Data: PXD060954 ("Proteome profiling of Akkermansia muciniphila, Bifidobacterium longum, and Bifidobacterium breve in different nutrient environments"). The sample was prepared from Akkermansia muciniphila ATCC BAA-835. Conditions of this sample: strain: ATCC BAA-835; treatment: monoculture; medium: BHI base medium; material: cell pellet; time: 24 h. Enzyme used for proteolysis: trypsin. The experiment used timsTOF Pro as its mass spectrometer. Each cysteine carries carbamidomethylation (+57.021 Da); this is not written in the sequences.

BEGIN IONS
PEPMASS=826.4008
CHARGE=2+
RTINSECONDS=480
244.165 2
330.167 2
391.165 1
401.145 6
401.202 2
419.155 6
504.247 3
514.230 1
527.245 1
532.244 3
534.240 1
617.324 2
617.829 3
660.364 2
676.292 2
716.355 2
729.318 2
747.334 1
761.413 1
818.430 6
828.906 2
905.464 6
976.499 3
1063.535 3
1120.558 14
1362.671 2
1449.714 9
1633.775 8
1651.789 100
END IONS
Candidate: AMSEIGSASGTSSNKPK
Chance of being right: 0.99
Modified residues: none; Formula: C66H114N20O27S; Calculated monoisotopic mass: 1650.7883 Da; Explained intensity: 92%; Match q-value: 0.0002; Source protein: Polysaccharide export protein (Amuc_2077, B2UPB5)
Assigned peaks:
y2	244.165
SEI internal	330.167
a4	391.165
b4-18	401.145
y8-17^2	401.202
b4	419.155
a5	504.247
b5-18	514.230
b5	532.244
y13^2	617.324
y6	660.364
b7	676.292
y15-18^2	716.355
b8-18	729.318
b8	747.334
y7	761.413
y8	818.430
y9	905.464
y10	976.499
y11	1063.535
y12	1120.558
y14	1362.671
y15	1449.714
precursor	1651.789